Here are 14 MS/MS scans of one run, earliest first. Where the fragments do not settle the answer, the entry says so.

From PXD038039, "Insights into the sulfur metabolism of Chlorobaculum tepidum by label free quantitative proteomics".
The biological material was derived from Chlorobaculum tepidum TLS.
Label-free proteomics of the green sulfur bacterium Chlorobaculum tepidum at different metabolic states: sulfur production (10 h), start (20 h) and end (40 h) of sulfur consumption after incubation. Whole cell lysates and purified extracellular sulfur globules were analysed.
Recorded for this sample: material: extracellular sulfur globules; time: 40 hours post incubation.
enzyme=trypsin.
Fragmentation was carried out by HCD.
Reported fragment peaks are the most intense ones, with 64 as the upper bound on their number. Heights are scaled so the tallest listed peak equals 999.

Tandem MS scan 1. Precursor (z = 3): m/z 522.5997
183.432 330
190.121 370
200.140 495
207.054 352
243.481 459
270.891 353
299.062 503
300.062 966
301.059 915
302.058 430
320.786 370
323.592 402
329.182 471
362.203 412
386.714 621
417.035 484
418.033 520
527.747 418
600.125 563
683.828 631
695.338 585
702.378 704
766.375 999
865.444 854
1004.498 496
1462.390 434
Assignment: AKEEDKVASM(+15.99)VAGSK
Reliability: 90%
Mods: oxidation on M10
Protein's organism: Chlorobaculum tepidum
Measured neutral mass: 1564.777 Da
Peak assignments:
766.375 → y8
865.444 → y9
702.378 → y8-CH4SO
683.828 → y13++
695.338 → y7
200.140 → b2
329.182 → b3
362.203 → y4

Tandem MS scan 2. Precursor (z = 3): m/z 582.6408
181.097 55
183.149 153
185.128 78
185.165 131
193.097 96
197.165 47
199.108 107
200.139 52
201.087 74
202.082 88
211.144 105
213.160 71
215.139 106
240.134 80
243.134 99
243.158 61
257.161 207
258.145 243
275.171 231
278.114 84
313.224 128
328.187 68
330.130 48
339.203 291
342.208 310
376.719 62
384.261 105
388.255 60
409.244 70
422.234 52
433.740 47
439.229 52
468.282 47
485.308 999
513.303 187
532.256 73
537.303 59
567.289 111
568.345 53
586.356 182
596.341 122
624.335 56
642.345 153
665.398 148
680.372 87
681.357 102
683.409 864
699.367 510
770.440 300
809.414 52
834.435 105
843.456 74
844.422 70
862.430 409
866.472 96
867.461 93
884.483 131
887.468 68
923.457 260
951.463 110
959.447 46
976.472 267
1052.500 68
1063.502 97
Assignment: KALAEEGYNSPTPIQK
Reliability: 99%
Mods: none
Protein's organism: Chlorobaculum tepidum
Measured neutral mass: 1744.901 Da
Peak assignments:
485.308 → y4
683.409 → y6
699.367 → b7
862.430 → b8
342.208 → y6++
770.440 → y7
339.203 → internal-PIQ
976.472 → b9
258.145 → y2-NH3
275.171 → y2
257.161 → y2-H2O
513.303 → b5
586.356 → y5
183.149 → internal-PI-CO
642.345 → b6
665.398 → y6-H2O
884.483 → y8
313.224 → b3
199.108 → internal-PT
384.261 → b4
834.435 → a8
211.144 → internal-PI
681.357 → b7-H2O
1063.502 → b10
866.472 → y8-H2O
867.461 → y8-NH3
202.082 → internal-NS
278.114 → internal-YN
185.128 → internal-AL
201.087 → internal-AE
532.256 → b10++
409.244 → internal-PTPI
844.422 → b8-H2O
376.719 → y7-H2O++
243.158 → y4++
388.255 → y3
537.303 → internal-PTPIQ
624.335 → b6-H2O
181.097 → internal-PT-H2O
568.345 → y5-H2O
809.414 → y15++
200.139 → b2
330.130 → internal-AEE
468.282 → y4-NH3
433.740 → y8-H2O++
959.447 → b9-NH3

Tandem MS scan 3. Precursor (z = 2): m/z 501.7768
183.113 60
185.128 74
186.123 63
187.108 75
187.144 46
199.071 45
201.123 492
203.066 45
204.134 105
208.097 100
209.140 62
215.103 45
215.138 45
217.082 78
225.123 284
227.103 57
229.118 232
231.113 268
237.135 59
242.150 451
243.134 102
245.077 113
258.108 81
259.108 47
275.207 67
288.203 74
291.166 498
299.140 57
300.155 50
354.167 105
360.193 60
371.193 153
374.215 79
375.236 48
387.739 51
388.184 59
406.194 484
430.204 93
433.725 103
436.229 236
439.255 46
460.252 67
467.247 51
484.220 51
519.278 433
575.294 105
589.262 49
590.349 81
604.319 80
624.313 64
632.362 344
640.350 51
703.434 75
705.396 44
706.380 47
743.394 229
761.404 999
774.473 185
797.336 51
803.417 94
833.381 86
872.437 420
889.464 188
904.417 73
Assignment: LQELIDSGK
Reliability: 99%
Mods: none
Protein's organism: Chlorobaculum tepidum
Measured neutral mass: 1001.539 Da
Peak assignments:
761.404 → y7
291.166 → y3
201.123 → internal-ID-CO
406.194 → y4
242.150 → b2
519.278 → y5
872.437 → y8-NH3
632.362 → y6
225.123 → b2-NH3
436.229 → y8-H2O++
229.118 → internal-ID
743.394 → y7-H2O
889.464 → y8
371.193 → b3
204.134 → y2
354.167 → b3-NH3
243.134 → internal-EL
258.108 → internal-QE
187.108 → y2-NH3
186.123 → y2-H2O
388.184 → y4-H2O
467.247 → b4-NH3
203.066 → internal-DS
215.138 → internal-EL-CO

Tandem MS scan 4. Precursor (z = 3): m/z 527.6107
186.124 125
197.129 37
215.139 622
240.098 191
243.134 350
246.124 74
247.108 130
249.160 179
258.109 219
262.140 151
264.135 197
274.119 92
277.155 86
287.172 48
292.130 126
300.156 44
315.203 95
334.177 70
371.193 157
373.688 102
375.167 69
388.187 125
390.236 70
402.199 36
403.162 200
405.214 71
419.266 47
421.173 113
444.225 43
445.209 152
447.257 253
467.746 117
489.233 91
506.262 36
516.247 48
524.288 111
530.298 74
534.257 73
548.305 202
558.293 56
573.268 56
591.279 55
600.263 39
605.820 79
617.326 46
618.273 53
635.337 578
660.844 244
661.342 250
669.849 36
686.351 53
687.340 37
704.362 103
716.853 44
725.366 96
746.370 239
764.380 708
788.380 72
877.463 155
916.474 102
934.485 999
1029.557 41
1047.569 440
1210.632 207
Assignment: IEQYLGIESTGKDK
Reliability: 99%
Mods: none
Protein's organism: Chlorobaculum tepidum
Measured neutral mass: 1579.810 Da
Peak assignments:
934.485 → y9
764.380 → y7
215.139 → a2
635.337 → y6
1047.569 → y10
243.134 → b2
447.257 → y4
661.342 → y12-NH3++
660.844 → y12-H2O++
746.370 → y7-H2O
258.109 → internal-EQ
1210.632 → y11
548.305 → y5
403.162 → internal-EQY-H2O
264.135 → internal-QY-CO
240.098 → internal-EQ-H2O
249.160 → internal-YL-CO
371.193 → b3
877.463 → y8
262.140 → y2
292.130 → internal-QY
186.124 → internal-GK
467.746 → y9++
421.173 → internal-EQY
524.288 → y10++
704.362 → b6
916.474 → y9-H2O
373.688 → y7-H2O++
725.366 → y13-H2O++
277.155 → internal-YL
605.820 → y11++
530.298 → y5-H2O
534.257 → b4
405.214 → internal-QYL
334.177 → internal-YLG
390.236 → y3
686.351 → b6-H2O
287.172 → internal-TGK
516.247 → b4-H2O
617.326 → y6-H2O
300.156 → internal-GIE
1029.557 → y10-H2O
687.340 → b6-NH3
402.199 → internal-TGKD
506.262 → a4
669.849 → y12++

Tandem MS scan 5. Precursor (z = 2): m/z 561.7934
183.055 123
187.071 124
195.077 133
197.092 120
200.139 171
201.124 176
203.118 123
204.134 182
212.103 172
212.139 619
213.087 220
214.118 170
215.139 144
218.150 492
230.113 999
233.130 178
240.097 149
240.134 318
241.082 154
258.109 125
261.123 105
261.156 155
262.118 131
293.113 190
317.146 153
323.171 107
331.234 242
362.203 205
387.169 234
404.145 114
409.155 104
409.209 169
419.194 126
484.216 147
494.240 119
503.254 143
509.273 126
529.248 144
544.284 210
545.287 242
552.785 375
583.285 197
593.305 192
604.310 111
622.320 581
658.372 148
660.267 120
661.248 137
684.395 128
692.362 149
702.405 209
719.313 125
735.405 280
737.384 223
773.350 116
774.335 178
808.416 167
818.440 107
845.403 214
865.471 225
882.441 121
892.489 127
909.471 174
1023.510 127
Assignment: VNTADLTFNK
Reliability: 99%
Mods: none
Protein's organism: Chlorobaculum tepidum
Measured neutral mass: 1121.572 Da
Peak assignments:
552.785 → prec-H2O++
737.384 → y6
845.403 → b8-NH3
909.471 → y8
214.118 → b2
808.416 → y7
261.156 → y2
503.254 → y9-H2O++
1023.510 → y9
509.273 → y4
197.092 → b2-NH3

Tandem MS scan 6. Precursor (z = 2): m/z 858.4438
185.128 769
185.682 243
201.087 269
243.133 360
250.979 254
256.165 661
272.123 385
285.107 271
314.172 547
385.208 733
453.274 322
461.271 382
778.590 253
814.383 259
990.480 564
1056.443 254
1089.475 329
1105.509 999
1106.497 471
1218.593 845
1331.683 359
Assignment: LAAELLDASNEQGASVK
Reliability: 90%
Mods: none
Protein's organism: Chlorobaculum tepidum
Measured neutral mass: 1714.873 Da
Peak assignments:
1105.509 → y11
1218.593 → y12
185.128 → b2
385.208 → b4
256.165 → b3
990.480 → y10
314.172 → internal-AEL
272.123 → internal-AAE
461.271 → y5
243.133 → internal-EL
1331.683 → y13
201.087 → internal-AE

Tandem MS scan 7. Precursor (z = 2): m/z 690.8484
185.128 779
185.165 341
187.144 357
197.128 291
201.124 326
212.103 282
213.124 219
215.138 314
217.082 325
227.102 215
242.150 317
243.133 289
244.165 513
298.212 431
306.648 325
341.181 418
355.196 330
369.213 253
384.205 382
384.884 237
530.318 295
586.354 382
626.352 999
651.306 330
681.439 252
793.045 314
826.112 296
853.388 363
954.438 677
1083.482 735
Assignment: ALLETEAFETEK
Reliability: 90%
Mods: none
Protein's organism: Chlorobaculum tepidum
Measured neutral mass: 1379.682 Da
Peak assignments:
185.128 → b2
1083.482 → y9
954.438 → y8
298.212 → b3
853.388 → y7

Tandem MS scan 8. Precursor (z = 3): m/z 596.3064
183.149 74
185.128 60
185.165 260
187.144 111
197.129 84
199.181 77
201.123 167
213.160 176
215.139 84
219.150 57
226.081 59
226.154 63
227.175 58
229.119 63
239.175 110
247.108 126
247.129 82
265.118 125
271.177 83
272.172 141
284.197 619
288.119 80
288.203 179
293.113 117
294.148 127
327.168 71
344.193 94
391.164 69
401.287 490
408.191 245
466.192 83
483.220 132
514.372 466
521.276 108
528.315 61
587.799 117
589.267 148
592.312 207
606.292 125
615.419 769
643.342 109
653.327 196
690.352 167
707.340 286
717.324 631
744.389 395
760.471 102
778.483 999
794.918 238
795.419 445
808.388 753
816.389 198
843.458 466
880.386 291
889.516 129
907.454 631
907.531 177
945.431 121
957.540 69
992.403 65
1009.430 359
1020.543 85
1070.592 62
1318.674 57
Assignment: KPM(+15.99)TDQYEYTIILR
Reliability: 99%
Mods: oxidation on M3
Protein's organism: Chlorobaculum tepidum
Measured neutral mass: 1785.897 Da
Peak assignments:
778.483 → y6
615.419 → y5
717.324 → b6
401.287 → y3
514.372 → y4
1009.430 → b8
880.386 → b7
816.389 → b7-CH4SO
653.327 → b6-CH4SO
288.203 → y2
907.531 → y7
589.267 → b5
889.516 → y7-H2O
945.431 → b8-CH4SO
760.471 → y6-H2O
271.177 → y2-NH3
992.403 → b8-NH3
226.154 → b2
1070.592 → y8

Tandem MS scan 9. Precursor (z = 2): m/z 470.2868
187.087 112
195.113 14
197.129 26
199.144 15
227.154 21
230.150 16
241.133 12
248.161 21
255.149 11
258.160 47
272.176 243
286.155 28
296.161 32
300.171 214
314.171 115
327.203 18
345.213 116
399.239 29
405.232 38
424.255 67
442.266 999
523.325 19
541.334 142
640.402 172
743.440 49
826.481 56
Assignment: LWVVPPTK
Reliability: 99%
Mods: none
Protein's organism: Chlorobaculum tepidum
Measured neutral mass: 938.559 Da
Peak assignments:
442.266 → y4
272.176 → a2
300.171 → b2
640.402 → y6
541.334 → y5
345.213 → y3
424.255 → y4-H2O
826.481 → y7
258.160 → internal-WV-CO
405.232 → y7-NH3++
296.161 → internal-PPT
399.239 → b3
286.155 → internal-WV
197.129 → internal-VP
248.161 → y2
523.325 → y5-H2O
327.203 → y3-H2O
230.150 → y2-H2O
199.144 → internal-VV
195.113 → internal-PP

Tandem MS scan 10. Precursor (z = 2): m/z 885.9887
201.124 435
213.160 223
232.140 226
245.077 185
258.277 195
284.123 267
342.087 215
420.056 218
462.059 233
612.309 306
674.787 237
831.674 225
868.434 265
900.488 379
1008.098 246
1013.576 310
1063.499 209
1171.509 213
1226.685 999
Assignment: TVTDKGGVINNVLEVGR
Reliability: 90%
Mods: none
Protein's organism: Chlorobaculum tepidum
Measured neutral mass: 1769.963 Da
Peak assignments:
1226.685 → y12
201.124 → b2
900.488 → y8
1013.576 → y9
232.140 → y2
213.160 → internal-VI

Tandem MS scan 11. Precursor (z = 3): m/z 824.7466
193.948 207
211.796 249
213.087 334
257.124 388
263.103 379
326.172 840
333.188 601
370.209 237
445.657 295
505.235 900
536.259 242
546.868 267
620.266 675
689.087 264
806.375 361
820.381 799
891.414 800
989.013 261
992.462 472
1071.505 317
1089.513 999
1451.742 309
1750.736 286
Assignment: AIAGQPDILIFDEPTASLDGDTGR
Reliability: 90%
Mods: none
Protein's organism: Chlorobaculum tepidum
Measured neutral mass: 2471.218 Da
Peak assignments:
1089.513 → y11
505.235 → y5
326.172 → internal-PDI
891.414 → y9
820.381 → y8
620.266 → y6
333.188 → y3
992.462 → y10
257.124 → internal-AGQ
263.103 → internal-FD
213.087 → internal-PD
1071.505 → y11-H2O
536.259 → y11-H2O++
370.209 → internal-IAGQ

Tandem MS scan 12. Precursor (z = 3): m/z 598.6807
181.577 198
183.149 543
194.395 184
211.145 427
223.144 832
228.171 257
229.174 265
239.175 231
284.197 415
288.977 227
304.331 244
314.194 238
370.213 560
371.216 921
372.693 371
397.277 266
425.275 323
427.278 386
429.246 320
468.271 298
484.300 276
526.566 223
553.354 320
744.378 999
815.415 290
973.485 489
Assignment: VALIPTLISAAPWQASR
Reliability: 90%
Mods: none
Protein's organism: Chlorobaculum tepidum
Measured neutral mass: 1793.020 Da
Peak assignments:
744.378 → y6
973.485 → y9
284.197 → b3
372.693 → y6++
425.275 → internal-LIPT
815.415 → y7
397.277 → b4

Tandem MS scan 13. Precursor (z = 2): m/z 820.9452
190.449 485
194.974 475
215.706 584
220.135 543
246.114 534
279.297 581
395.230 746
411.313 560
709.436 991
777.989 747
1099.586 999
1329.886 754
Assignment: (-17.03)-QVALFSATMPQPIVR
Reliability: 60%
Measured neutral mass: 1639.876 Da
Peak assignments:
1099.586 → y10
709.436 → y6
395.230 → b4

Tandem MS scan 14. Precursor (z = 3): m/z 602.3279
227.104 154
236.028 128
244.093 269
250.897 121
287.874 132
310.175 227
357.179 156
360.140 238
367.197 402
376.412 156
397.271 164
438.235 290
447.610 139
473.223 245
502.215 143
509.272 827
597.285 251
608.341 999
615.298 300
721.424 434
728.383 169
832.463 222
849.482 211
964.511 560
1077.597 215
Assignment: AAITEEIIDQIVAAGYK
Reliability: 99%
Mods: none
Protein's organism: Chlorobaculum tepidum
Measured neutral mass: 1803.962 Da
Peak assignments:
608.341 → y6
509.272 → y5
964.511 → y9
721.424 → y7
367.197 → y3
615.298 → b6
438.235 → y4
244.093 → internal-DQ
597.285 → b6-H2O
473.223 → internal-ITEE
360.140 → internal-TEE
310.175 → y2
832.463 → y8-NH3
1077.597 → y10
849.482 → y8
728.383 → b7
357.179 → internal-IDQ